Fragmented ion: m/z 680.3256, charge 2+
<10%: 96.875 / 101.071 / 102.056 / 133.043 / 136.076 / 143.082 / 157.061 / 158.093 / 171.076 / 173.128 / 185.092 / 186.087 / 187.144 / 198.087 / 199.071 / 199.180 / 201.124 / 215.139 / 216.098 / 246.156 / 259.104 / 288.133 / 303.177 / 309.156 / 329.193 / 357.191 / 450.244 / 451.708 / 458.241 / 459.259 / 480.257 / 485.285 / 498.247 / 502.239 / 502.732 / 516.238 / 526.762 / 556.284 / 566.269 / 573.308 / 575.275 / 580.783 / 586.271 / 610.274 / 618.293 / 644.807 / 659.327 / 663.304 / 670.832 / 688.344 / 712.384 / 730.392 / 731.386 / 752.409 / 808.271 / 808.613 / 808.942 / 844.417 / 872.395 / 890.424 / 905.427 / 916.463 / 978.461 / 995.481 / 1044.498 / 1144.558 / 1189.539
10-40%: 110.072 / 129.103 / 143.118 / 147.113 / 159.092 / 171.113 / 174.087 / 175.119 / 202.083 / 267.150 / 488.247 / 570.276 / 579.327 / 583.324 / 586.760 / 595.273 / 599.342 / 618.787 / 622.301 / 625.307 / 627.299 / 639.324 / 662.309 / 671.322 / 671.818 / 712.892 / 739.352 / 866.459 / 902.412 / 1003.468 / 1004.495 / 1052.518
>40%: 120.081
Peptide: AVWTYNHPSER (prob. 99%)
Mods: none
Formula: C61H86N18O18
Monoisotopic mass: 1358.6367 Da
Precursor error: -0.1 ppm
Share of listed intensity explained: 33%
Backbone bonds with an ion: 8 of 10
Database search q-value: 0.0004
Neutral mass: 1358.637 Da
Labelled peaks:
102.056,Imm-E
110.072,Imm-H
136.076,Imm-Y
143.118,a2
158.093,y1-NH3
159.092,Imm-W
171.113,b2
175.119,y1
329.193,a3
357.191,b3
451.708,y7²⁺
458.241,b4
488.247,y4
502.239,y8²⁺
586.271,y9-H2O²⁺
586.760,y9-NH3²⁺
595.273,y9²⁺
625.307,y5
644.807,y10²⁺
671.322,prec-H2O²⁺
671.818,prec-NH3²⁺
739.352,y6
872.395,b7
902.412,y7
1003.468,y8
1189.539,y9

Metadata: Conditions of this sample: organism: Synechococcus; treatment: cyanophage infection. Proteolytic enzyme: trypsin. Instrument: Q Exactive (fragmentation by HCD).